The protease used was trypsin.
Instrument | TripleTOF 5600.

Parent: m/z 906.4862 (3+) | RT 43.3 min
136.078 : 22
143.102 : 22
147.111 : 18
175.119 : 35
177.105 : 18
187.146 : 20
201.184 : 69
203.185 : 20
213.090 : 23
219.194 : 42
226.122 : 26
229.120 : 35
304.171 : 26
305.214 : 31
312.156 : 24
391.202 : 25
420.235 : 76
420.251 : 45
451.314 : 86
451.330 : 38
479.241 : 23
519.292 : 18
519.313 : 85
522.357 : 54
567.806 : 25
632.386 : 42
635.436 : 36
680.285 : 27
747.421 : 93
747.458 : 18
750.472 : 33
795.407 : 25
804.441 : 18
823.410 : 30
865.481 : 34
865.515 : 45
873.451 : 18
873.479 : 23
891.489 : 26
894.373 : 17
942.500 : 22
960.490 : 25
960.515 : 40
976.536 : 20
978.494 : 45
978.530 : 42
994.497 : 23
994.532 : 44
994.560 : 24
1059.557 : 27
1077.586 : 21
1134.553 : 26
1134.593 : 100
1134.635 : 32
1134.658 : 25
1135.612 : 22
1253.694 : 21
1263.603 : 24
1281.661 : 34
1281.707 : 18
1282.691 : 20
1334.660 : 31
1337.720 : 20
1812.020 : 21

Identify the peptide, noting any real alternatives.
(itraq8)-DVLDGSSVGFVETLEN(deam)DLAK(itraq8) (99%)

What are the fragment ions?
1134.593 (b9) | 747.421 (b4) | 451.314 (y1) | 519.313 (b2) | 420.235 (b1) | 522.357 (y2) | 978.494 (b7) | 994.532 (y6) | 632.386 (b3) | 635.436 (y3) | 229.120 (int. LD) | 1281.661 (b10) | 865.481 (y5) | 750.472 (y4) | 305.214 (cleaved tag) | 1059.557 (b8-H2O) | 891.489 (b6) | 960.490 (b7-H2O) | 1077.586 (b8) | 1337.720 (y9) | 976.536 (y6-H2O) | 804.441 (b5) | 873.451 (b6-H2O)